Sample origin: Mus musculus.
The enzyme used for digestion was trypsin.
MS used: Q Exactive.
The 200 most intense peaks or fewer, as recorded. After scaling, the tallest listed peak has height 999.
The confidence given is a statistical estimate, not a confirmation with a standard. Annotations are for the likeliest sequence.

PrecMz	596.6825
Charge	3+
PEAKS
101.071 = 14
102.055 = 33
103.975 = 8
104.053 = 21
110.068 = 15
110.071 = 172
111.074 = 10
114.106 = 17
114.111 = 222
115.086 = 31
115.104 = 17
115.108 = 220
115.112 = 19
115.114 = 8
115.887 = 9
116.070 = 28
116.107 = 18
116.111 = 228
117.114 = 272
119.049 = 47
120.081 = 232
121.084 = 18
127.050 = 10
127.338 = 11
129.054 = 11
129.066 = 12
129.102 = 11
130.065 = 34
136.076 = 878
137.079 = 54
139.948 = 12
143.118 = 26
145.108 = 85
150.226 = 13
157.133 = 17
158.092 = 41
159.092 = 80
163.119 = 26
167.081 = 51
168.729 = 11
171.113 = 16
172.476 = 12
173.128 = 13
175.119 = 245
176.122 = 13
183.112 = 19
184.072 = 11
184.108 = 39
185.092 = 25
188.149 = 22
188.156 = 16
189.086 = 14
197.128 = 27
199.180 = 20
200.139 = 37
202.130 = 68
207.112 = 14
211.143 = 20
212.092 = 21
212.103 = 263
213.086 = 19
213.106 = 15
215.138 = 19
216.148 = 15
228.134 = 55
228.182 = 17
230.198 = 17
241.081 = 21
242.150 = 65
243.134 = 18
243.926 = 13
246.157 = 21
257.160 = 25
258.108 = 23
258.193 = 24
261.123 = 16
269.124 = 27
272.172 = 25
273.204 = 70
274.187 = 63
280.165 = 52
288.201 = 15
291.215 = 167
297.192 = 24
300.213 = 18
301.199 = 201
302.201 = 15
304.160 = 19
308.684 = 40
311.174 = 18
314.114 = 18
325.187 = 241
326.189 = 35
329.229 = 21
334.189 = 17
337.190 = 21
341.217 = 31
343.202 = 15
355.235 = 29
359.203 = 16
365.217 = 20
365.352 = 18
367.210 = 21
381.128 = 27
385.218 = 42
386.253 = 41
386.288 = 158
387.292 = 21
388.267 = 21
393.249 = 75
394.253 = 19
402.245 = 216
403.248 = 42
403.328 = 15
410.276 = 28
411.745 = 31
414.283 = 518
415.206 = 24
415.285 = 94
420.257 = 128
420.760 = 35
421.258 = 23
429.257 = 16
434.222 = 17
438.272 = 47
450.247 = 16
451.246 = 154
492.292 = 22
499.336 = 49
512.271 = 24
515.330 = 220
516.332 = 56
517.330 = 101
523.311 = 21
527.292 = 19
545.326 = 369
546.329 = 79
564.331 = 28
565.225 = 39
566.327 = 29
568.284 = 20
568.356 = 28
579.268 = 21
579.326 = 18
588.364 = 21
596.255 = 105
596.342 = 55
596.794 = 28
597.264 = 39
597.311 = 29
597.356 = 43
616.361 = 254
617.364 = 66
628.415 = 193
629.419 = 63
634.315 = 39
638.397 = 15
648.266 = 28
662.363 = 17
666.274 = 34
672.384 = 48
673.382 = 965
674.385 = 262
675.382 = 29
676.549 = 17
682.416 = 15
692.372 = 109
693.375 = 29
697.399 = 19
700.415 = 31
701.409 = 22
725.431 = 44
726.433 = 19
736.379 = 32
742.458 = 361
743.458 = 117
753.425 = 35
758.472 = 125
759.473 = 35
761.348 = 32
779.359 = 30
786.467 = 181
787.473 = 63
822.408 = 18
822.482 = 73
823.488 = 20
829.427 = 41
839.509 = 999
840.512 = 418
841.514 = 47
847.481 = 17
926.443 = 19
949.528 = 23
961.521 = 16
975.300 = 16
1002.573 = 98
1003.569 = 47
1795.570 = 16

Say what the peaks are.
175.119  y1
274.187  y2
402.245  y3
515.330  y4
628.415  y5
742.458  y6
839.509  y7
420.257  y7^2+
1002.573  y8
202.130  b1
301.199  b2
414.283  b3
545.326  b4
616.361  b5
673.382  b6
786.467  b7
949.528  b8
158.092  y1-NH3
257.160  y2-NH3
385.218  y3-NH3
725.431  y6-NH3
822.482  y7-NH3
411.745  y7-NH3^2+
273.204  a2
386.288  a3
517.330  a4
588.364  a5
758.472  a7
129.066  internal AG
143.118  internal GL-CO
171.113  internal GL
184.108  internal PN-CO
200.139  internal NL-CO
212.103  internal PN
228.134  internal NL
242.150  internal IQ
261.123  internal YP
325.187  internal PNL
341.217  internal NLI
355.235  internal LIQ
438.272  internal PNLI
566.327  internal PNLIQ
101.071  Imm-Q
104.053  Imm-M
136.076  Imm-Y
145.108  tag ion
114.106  tag reporter
114.111  tag reporter
115.104  tag reporter
115.108  tag reporter
115.112  tag reporter
115.114  tag reporter
116.107  tag reporter
116.111  tag reporter
117.114  tag reporter
137.079  Imm-Y iso1
176.122  y1 iso1
213.106  internal PN iso1
302.201  b2 iso1
326.189  internal PNL iso1
387.292  a3 iso1
403.248  y3 iso1
415.285  b3 iso1
420.760  y7^2+ iso1
421.258  y7^2+ iso2
516.332  y4 iso1
546.329  b4 iso1
617.364  b5 iso1
629.419  y5 iso1
674.385  b6 iso1
675.382  b6 iso2
726.433  y6-NH3 iso1
743.458  y6 iso1
759.473  a7 iso1
787.473  b7 iso1
823.488  y7-NH3 iso1
840.512  y7 iso1
841.514  y7 iso2
1003.569  y8 iso1

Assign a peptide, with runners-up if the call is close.
  (+144.10)-GVLMAGLYPNLIQVR (confident, 99%)

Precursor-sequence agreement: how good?
Calculated m/z 596.6823 implies an error of +0.4 ppm.